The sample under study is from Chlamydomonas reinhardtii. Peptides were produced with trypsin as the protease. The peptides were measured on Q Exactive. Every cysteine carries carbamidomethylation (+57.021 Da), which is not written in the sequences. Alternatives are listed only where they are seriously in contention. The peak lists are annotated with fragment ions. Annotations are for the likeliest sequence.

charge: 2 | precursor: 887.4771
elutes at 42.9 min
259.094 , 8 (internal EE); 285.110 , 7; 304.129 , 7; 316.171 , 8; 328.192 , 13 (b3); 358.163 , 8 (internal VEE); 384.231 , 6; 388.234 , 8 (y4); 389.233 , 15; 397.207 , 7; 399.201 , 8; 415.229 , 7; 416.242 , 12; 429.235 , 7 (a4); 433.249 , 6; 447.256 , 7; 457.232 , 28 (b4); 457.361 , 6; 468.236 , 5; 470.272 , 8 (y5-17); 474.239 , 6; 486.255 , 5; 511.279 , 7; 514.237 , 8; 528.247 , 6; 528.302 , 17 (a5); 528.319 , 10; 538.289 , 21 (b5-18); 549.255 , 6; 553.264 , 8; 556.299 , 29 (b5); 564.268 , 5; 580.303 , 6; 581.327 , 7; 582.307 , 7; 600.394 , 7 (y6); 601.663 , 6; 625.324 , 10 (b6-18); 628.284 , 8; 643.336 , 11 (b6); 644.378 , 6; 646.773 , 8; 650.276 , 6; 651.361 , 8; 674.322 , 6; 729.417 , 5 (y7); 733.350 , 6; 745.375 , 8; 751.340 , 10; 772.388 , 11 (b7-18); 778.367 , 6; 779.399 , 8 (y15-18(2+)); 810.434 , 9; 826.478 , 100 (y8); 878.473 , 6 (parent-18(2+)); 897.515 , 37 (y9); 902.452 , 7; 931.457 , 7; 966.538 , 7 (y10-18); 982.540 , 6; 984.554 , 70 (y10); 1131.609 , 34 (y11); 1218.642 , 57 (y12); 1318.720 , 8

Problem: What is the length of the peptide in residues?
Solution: 17 residues in total.

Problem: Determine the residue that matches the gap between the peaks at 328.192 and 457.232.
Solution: The peaks are 129.040 apart, matching glutamate (E) with residue mass 129.043.

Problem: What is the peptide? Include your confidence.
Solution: {"VVEEVSFSAPELVAAAR": "almost certain"}

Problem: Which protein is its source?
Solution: Uncharacterized protein (CHLRE_12g510900v5, A0A2K3D2K1), residues 508 to 524.

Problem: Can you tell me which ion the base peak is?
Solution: It is y8 at m/z 826.478: the last 8 residues (PELVAAAR), charge 1+.

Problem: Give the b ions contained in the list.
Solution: b3, b4, b5 and b6.